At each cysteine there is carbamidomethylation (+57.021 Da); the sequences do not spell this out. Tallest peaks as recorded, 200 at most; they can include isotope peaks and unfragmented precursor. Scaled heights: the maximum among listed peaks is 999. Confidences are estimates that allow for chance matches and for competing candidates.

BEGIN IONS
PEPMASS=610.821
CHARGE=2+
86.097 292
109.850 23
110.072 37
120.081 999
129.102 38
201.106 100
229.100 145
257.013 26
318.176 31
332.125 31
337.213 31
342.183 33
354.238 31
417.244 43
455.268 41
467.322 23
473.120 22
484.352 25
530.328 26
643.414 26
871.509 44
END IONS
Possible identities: {"DSFPMIIVGNK": "confident"}
Mods: none; Elemental formula: C55H89N13O16S; Observed mass: 1219.627 Da; Stretches of unproven order: D1-F3, P4-M5, G9-K11
Marked peaks: [(86.097, "Imm-L/I"), (120.081, "Imm-F"), (129.102, "y1-H2O"), (201.106, "internal PM-CO"), (229.100, "internal PM"), (318.176, "y3"), (332.125, "b3-H2O"), (342.183, "internal PMI"), (417.244, "y4"), (455.268, "internal PMII"), (530.328, "y5"), (643.414, "y6"), (871.509, "y8")]

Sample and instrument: Taxonomy: Sordaria macrospora. The sample: material: mycelium, biotin affinity-enriched proteins; medium: Biomalt maize medium. The peptides result from digestion with trypsin. The instrument in this experiment was Q Exactive HF. Peaks come from MaxQuant's processed lists, in which most multiply charged fragments are given as 1+.